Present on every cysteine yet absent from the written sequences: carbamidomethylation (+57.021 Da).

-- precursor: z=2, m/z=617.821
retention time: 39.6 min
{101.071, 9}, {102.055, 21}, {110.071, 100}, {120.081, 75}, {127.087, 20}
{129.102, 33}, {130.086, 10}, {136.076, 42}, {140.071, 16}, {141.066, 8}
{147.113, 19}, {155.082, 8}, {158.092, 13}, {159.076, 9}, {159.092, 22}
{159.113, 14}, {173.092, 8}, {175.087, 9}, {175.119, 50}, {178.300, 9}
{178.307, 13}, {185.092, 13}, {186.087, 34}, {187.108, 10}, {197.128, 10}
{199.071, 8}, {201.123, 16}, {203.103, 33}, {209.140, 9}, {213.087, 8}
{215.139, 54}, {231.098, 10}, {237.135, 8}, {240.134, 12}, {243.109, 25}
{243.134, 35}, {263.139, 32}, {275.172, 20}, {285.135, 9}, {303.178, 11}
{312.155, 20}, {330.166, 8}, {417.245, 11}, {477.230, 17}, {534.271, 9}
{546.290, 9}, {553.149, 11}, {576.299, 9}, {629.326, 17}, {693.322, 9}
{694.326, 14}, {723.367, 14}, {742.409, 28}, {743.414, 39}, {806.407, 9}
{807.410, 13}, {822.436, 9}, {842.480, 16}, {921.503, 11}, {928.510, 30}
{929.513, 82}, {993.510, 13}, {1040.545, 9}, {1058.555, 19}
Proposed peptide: LESVIM(ox)ELER, very high
Modified residues: oxidation on M6
Explained intensity: 24%
Cleavages seen: 7 of 9
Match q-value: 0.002
Protein match: 6-phosphofructo-2-kinase domain-containing protein (O3P69_005362, A0AAW0UBQ6)
Order not shown by the fragments: L1-E2, L8-E9
Peak labels:
| m/z | ion |
|---|---|
| 102.055 | immonium E |
| 158.092 | y1-17 |
| 175.119 | y1 |
| 215.139 | a2 |
| 243.134 | b2 |
| 312.155 | b3-18 |
| 330.166 | b3 |
| 417.245 | y3 |
| 546.290 | y4 |
| 629.326 | y5-64 |
| 693.322 | y5 |
| 742.409 | y6-64 |
| 806.407 | y6 |
| 928.510 | y8-64 |
Probable second peptide in the scan: TEGM(ox)DFHVVVFVSDGAK (3+, m/z 618.63): y1 147.113, b2 231.098, y3 275.172, y5 477.230, y6 576.299, y7 723.367, y8 822.436, y9 921.503

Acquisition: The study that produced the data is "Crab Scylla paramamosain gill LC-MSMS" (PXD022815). Species sampled: Scylla paramamosain. Digestion enzyme: trypsin. Instrument used: Orbitrap Fusion Lumos. Fragmentation used: HCD.